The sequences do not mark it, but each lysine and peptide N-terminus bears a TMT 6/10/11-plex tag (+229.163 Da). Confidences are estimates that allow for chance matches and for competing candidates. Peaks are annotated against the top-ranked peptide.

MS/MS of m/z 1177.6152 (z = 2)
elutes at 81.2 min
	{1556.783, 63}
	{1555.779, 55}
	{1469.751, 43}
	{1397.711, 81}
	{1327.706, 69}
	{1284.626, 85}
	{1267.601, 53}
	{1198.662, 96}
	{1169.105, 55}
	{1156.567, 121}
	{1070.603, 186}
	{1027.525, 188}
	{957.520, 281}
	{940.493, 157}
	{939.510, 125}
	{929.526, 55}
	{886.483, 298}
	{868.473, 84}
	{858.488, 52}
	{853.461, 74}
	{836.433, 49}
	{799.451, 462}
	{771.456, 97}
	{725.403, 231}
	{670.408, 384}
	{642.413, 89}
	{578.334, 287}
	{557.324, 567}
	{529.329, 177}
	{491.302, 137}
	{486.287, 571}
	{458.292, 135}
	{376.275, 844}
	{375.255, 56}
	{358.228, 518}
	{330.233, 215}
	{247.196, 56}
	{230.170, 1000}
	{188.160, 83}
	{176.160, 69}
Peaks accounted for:
| m/z | ion |
|---|---|
| 376.275 | y1+ +K |
| 491.302 | y2+ +D |
| 578.334 | y3+ +S |
| 725.403 | y4+ +F |
| 853.461 | y5+ +Q |
| 940.493 | y6+ +S |
| 1027.525 | y7+ +S |
| 1156.567 | y8+ +E |
| 1284.626 | y9+ +Q |
| 1397.711 | y10+ +L |
| 1555.779 | y12+ +SA |
| 358.228 | b1+ +Q |
| 486.287 | b2+ +Q |
| 557.324 | b3+ +A |
| 670.408 | b4+ +L |
| 799.451 | b5+ +E |
| 886.483 | b6+ +S |
| 957.520 | b7+ +A |
| 1070.603 | b8+ +L |
| 1198.662 | b9+ +Q |
| 1327.706 | b10+ +E |
| 836.433 | y5-NH3+ |
| 1267.601 | y9-NH3+ |
| 868.473 | b6-H2O+ |
| 939.510 | b7-H2O+ |
| 330.233 | a1+ |
| 458.292 | a2+ |
| 529.329 | a3+ |
| 642.413 | a4+ |
| 771.456 | a5+ |
| 858.488 | a6+ |
| 929.526 | a7+ |
| 1169.105 | precursor-NH3++ |
| 230.170 | whole tag |
| 1556.783 | y12+ isotope |
Candidate: QQALESALQESSQFSDK, 99%
Mods: only the fixed ones; Backbone bonds with an ion: 16 of 16; Species: Drosophila melanogaster

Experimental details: Organism(s): Drosophila melanogaster. Sample conditions: run type: fraction series; strain: w1118; material: thorax (skeletal muscle), male; mixed conditions: age 1 week and 8 weeks; fraction: 15. For digestion, trypsin was used. Fragmentation: HCD; instrument: Orbitrap Fusion.